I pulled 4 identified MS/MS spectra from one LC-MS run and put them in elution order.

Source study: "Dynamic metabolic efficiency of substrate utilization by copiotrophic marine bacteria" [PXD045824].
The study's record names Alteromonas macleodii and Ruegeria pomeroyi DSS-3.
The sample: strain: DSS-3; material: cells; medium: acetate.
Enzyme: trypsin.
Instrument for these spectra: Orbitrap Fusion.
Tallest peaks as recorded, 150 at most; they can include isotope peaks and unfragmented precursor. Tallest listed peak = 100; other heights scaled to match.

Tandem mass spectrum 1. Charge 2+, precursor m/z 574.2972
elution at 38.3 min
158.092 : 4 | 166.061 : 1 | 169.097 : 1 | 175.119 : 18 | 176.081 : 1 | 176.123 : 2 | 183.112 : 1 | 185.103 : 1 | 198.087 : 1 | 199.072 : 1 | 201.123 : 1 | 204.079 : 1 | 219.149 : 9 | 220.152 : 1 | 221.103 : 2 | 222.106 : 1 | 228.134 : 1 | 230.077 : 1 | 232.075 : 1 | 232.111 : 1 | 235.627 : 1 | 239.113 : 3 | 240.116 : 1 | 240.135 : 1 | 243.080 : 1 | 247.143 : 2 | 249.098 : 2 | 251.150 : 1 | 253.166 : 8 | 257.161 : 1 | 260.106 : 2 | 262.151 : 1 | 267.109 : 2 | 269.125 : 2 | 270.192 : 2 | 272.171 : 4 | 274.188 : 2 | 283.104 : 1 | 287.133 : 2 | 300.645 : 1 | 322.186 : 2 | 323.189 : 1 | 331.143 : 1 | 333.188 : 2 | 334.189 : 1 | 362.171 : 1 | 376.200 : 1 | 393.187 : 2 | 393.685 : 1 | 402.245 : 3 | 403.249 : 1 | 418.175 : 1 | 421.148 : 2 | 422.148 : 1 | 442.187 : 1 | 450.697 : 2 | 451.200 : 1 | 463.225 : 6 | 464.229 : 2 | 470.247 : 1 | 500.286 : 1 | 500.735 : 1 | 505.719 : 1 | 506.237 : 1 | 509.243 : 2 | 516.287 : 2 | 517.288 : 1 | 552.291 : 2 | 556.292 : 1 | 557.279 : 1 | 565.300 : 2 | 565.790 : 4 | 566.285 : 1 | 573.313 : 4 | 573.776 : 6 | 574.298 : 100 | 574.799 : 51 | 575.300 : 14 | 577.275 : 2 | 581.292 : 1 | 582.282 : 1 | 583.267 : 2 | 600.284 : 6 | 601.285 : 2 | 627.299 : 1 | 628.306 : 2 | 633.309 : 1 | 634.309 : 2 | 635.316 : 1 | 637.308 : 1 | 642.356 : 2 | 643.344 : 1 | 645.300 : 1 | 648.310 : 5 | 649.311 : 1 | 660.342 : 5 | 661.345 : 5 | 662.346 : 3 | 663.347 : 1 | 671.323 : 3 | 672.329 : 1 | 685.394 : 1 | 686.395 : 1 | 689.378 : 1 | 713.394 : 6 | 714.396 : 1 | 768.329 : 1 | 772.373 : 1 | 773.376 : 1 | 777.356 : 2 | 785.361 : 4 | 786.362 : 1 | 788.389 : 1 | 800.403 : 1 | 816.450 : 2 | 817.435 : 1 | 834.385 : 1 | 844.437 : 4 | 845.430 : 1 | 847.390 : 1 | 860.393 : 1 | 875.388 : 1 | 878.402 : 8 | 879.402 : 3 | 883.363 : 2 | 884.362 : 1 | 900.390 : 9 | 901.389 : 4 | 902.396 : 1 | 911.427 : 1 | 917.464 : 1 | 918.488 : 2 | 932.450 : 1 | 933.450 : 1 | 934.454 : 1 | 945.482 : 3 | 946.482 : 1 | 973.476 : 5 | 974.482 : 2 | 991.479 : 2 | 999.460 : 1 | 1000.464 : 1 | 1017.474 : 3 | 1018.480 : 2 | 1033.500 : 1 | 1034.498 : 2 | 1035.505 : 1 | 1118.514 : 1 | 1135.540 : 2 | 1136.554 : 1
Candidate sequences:
1. IRTEAAAMER [confident, 99%]
Mods: none; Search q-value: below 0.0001
Peak assignments:
| m/z | ion |
|---|---|
| 158.09 | y1-NH3 |
| 175.12 | y1 |
| 176.12 | y1 13C |
| 253.17 | b2-NH3 |
| 270.19 | b2 |
| 287.13 | y2-NH3 |
| 418.18 | y3-NH3 |
| 500.29 | b4 |
| 506.24 | y4 |
| 509.24 | y9-NH3^2 |
| 574.30 | prec^2 |
| 574.80 | prec^2 13C |
| 575.30 | prec^2 13C2 |
| 577.28 | y5 |
| 642.36 | b6 |
| 648.31 | y6 |
| 649.31 | y6 13C |
| 685.39 | a7 |
| 686.40 | a7 13C |
| 713.39 | b7 |
| 714.40 | b7 13C |
| 777.36 | y7 |
| 844.44 | b8 |
| 860.39 | y8-H2O |
| 878.40 | y8 |
| 879.40 | y8 13C |
| 945.48 | a9 |
| 946.48 | a9 13C |
| 973.48 | b9 |
| 974.48 | b9 13C |
| 1017.47 | y9-NH3 |
| 1018.48 | y9-NH3 13C |
| 1034.50 | y9 |
| 1035.51 | y9 13C |

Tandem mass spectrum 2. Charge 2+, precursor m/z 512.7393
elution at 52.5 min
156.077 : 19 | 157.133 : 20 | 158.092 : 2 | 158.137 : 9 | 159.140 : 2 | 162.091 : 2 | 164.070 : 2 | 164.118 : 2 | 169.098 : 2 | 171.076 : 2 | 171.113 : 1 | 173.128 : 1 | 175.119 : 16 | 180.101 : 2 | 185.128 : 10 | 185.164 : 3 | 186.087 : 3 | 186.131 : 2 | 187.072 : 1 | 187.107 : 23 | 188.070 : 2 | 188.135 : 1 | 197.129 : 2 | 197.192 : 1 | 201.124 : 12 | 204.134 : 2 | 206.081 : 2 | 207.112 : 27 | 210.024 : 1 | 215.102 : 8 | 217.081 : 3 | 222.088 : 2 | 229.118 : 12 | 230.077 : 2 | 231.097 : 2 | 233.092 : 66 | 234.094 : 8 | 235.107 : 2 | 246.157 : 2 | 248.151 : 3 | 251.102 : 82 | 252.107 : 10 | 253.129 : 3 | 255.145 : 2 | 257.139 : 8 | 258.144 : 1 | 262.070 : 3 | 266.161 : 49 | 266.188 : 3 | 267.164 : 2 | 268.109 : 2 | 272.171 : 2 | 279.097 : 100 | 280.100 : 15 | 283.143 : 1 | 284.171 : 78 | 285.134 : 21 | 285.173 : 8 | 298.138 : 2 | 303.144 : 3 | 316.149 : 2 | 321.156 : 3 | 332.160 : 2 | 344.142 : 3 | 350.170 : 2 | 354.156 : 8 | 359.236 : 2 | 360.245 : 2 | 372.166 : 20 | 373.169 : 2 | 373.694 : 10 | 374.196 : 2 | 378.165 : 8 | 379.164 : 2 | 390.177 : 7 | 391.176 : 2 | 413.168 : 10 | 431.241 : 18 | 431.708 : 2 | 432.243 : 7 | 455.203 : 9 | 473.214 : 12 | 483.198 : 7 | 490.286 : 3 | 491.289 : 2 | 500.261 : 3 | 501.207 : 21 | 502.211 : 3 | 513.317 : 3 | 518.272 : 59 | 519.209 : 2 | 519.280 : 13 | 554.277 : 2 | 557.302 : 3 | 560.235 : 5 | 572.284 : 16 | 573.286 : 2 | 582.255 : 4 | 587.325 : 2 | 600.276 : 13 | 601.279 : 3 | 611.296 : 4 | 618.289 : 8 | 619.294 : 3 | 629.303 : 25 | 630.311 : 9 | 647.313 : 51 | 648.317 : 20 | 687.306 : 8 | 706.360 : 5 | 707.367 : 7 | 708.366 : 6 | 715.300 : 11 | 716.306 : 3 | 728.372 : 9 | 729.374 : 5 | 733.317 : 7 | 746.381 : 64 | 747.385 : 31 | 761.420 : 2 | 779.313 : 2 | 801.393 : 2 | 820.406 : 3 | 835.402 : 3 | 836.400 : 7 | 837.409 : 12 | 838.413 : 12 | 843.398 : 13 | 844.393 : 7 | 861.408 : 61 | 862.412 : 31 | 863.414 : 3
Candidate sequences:
1. YDVESFHK [confident, 99%]
Mods: none; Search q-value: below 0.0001
Peak assignments:
| m/z | ion |
|---|---|
| 187.11 | int. DV-CO |
| 201.12 | int. VE-CO |
| 207.11 | int. SF-CO |
| 215.10 | int. DV |
| 217.08 | int. ES |
| 229.12 | int. VE |
| 235.11 | int. SF |
| 251.10 | a2 |
| 252.11 | a2 13C |
| 257.14 | int. FH-CO |
| 258.14 | int. FH-CO 13C |
| 266.16 | y2-H2O |
| 267.16 | y2-H2O 13C |
| 279.10 | b2 |
| 280.10 | b2 13C |
| 284.17 | y2 |
| 285.13 | int. FH |
| 285.17 | y2 13C |
| 298.14 | int. VES-H2O |
| 316.15 | int. VES |
| 344.14 | int. DVE |
| 350.17 | a3 |
| 354.16 | int. SFH-H2O |
| 372.17 | int. SFH |
| 373.17 | int. SFH 13C |
| 373.69 | y6^2 |
| 374.20 | y6^2 13C |
| 378.17 | b3 |
| 431.24 | y3 |
| 432.24 | y3 13C |
| 500.26 | y4-H2O |
| 501.21 | int. ESFH |
| 502.21 | int. ESFH 13C |
| 518.27 | y4 |
| 519.28 | y4 13C |
| 629.30 | y5-H2O |
| 630.31 | y5-H2O 13C |
| 647.31 | y5 |
| 648.32 | y5 13C |
| 728.37 | y6-H2O |
| 729.37 | y6-H2O 13C |
| 746.38 | y6 |
| 747.39 | y6 13C |
| 843.40 | y7-H2O |
| 861.41 | y7 |
| 862.41 | y7 13C |
| 863.41 | y7 13C2 |

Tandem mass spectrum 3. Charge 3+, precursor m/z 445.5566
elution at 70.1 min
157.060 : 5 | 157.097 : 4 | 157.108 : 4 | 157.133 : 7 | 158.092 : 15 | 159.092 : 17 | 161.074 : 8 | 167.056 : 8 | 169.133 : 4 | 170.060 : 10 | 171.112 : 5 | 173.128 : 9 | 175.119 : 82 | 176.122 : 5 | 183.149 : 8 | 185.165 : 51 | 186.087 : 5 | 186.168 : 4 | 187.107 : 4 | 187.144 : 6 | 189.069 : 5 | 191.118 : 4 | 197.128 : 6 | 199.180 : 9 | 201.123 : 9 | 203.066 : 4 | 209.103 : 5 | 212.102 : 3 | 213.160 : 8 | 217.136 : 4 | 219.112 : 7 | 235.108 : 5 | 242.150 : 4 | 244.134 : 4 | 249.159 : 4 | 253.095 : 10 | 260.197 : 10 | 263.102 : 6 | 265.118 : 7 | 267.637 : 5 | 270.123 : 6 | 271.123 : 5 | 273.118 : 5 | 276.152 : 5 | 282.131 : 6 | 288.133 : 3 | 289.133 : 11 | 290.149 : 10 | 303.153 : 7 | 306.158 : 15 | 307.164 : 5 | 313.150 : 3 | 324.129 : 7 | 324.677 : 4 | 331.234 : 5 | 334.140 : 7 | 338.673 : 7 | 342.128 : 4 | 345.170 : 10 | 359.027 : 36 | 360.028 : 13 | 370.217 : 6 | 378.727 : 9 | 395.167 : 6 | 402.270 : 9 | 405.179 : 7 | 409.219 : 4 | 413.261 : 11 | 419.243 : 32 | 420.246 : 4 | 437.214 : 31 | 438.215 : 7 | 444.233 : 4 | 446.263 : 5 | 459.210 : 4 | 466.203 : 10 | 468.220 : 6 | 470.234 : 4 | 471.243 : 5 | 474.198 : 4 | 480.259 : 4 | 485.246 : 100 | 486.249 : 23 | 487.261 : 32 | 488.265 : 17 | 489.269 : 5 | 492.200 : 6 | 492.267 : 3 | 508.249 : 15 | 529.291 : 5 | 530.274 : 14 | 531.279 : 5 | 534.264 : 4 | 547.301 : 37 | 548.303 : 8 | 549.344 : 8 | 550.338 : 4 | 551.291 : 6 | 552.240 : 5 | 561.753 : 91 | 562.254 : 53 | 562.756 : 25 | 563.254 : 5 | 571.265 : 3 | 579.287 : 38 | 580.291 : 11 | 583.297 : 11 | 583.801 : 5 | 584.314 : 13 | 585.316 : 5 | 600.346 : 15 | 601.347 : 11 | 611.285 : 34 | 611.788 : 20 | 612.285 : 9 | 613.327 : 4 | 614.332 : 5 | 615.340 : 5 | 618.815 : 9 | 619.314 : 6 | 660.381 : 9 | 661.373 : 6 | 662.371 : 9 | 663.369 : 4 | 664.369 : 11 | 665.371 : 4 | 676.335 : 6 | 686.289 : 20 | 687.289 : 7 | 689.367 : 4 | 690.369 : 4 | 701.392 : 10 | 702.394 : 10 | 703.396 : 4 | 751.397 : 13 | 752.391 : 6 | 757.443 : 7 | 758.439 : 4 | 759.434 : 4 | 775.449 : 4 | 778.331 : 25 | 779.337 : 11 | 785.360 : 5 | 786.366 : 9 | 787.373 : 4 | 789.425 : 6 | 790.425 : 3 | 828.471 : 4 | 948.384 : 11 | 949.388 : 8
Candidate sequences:
1. LVGMRPEDFDR [confident, 99%]
Mods: none; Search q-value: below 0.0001
Peak assignments:
| m/z | ion |
|---|---|
| 157.11 | y1-H2O |
| 158.09 | y1-NH3 |
| 175.12 | y1 |
| 176.12 | y1 13C |
| 185.17 | a2 |
| 186.17 | a2 13C |
| 213.16 | b2 |
| 219.11 | y3^2 |
| 273.12 | y2-NH3 |
| 290.15 | y2 |
| 342.13 | int. PED |
| 345.17 | int. GMR |
| 437.21 | y3 |
| 438.22 | y3 13C |
| 459.21 | y7-NH3^2 |
| 552.24 | y4 |
| 561.75 | y9^2 |
| 562.25 | y9^2 13C |
| 562.76 | y9^2 13C2 |
| 563.25 | y9^2 13C3 |
| 611.29 | y10^2 |
| 611.79 | y10^2 13C |
| 612.29 | y10^2 13C2 |
| 778.33 | y6 |
| 779.34 | y6 13C |
Likely also present: LADHAAPLQIMR (3+, m/z 445.91): y2 306.16, y3 419.24, b5 508.25, y4 547.30, b6 579.29, y5 660.38, y6 757.44, b8 789.43, y7 828.47

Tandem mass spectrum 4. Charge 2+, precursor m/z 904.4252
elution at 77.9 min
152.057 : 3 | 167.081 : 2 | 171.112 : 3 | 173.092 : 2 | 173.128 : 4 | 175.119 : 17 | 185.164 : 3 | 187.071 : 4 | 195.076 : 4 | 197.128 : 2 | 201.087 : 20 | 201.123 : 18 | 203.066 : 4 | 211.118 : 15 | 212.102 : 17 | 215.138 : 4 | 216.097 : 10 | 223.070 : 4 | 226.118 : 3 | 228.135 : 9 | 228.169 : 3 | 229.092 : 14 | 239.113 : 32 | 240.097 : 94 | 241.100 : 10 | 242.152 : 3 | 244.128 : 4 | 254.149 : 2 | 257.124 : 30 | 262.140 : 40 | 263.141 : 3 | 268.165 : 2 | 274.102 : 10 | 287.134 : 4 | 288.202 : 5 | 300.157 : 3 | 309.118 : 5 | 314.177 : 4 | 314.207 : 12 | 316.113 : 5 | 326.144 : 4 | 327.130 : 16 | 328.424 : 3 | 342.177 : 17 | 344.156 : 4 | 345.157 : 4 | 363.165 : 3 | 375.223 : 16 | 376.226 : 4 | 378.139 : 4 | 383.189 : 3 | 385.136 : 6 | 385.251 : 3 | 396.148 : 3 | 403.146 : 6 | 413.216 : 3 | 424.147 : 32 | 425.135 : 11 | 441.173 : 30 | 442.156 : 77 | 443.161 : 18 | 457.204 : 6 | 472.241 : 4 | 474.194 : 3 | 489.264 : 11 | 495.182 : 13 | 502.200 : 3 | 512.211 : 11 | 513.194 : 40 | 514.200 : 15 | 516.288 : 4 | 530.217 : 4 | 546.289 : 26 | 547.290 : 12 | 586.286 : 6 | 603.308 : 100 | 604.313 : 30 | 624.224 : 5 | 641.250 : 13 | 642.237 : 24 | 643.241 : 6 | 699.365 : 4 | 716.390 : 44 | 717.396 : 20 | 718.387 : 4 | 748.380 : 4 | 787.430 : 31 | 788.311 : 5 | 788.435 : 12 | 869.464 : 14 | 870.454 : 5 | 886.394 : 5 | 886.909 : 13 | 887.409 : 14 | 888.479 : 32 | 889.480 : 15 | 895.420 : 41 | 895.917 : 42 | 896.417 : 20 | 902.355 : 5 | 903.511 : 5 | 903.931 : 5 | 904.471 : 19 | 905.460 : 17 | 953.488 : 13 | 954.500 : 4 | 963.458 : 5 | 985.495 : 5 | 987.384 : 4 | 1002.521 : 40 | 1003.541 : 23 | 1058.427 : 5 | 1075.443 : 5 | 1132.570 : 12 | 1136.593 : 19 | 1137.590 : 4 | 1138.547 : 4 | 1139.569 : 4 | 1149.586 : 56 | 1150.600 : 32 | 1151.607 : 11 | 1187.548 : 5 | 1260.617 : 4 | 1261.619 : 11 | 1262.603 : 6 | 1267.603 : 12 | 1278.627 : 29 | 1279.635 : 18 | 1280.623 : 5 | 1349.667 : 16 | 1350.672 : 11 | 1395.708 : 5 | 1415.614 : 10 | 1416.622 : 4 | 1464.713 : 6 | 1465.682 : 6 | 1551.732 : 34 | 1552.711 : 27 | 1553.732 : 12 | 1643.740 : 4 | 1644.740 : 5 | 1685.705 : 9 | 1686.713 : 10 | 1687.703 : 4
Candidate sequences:
1. QQSDAEFNTALGGNIDK [confident, 99%]
Mods: none; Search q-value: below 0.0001
Peak assignments:
| m/z | ion |
|---|---|
| 171.11 | int. LG |
| 173.09 | int. TA |
| 187.07 | int. DA |
| 201.09 | int. AE |
| 203.07 | int. SD |
| 216.10 | int. QS |
| 228.14 | int. NI |
| 229.09 | int. GGN |
| 239.11 | b2-H2O |
| 240.10 | b2-NH3 |
| 241.10 | b2-NH3 13C |
| 242.15 | int. ALG |
| 244.13 | y2-H2O |
| 257.12 | b2 |
| 262.14 | y2 |
| 263.14 | y2 13C |
| 274.10 | int. SDA |
| 287.13 | int. NTA |
| 316.11 | int. DAE |
| 326.14 | b3-H2O |
| 327.13 | b3-NH3 |
| 342.18 | int. LGGN |
| 344.16 | b3 |
| 345.16 | int. FNT-H2O |
| 363.17 | int. FNT |
| 375.22 | y3 |
| 376.23 | y3 13C |
| 403.15 | int. SDAE |
| 441.17 | b4-H2O |
| 442.16 | b4-NH3 |
| 443.16 | b4-NH3 13C |
| 472.24 | y4-NH3 |
| 489.26 | y4 |
| 512.21 | b5-H2O |
| 513.19 | b5-NH3 |
| 514.20 | b5-NH3 13C |
| 530.22 | b5 |
| 546.29 | y5 |
| 547.29 | y5 13C |
| 586.29 | y6-NH3 |
| 603.31 | y6 |
| 604.31 | y6 13C |
| 641.25 | b6-H2O |
| 642.24 | b6-NH3 |
| 643.24 | b6-NH3 13C |
| 699.37 | y7-NH3 |
| 716.39 | y7 |
| 717.40 | y7 13C |
| 787.43 | y8 |
| 788.31 | b7-H2O |
| 788.44 | y8 13C |
| 870.45 | y9-H2O |
| 888.48 | y9 |
| 889.48 | y9 13C |
| 895.42 | prec-H2O^2 |
| 895.92 | prec-H2O^2 13C |
| 896.42 | prec-H2O^2 13C2 |
| 902.36 | b8-H2O |
| 985.50 | y10-NH3 |
| 1002.52 | y10 |
| 1075.44 | b10-NH3 |
| 1132.57 | y11-NH3 |
| 1149.59 | y11 |
| 1260.62 | y12-H2O |
| 1261.62 | y12-NH3 |
| 1278.63 | y12 |
| 1279.64 | y12 13C |
| 1349.67 | y13 |
| 1350.67 | y13 13C |
| 1415.61 | b14-H2O |
| 1416.62 | b14-H2O 13C |
| 1464.71 | y14 |
| 1551.73 | y15 |
| 1643.74 | b16-H2O |
| 1644.74 | b16-H2O 13C |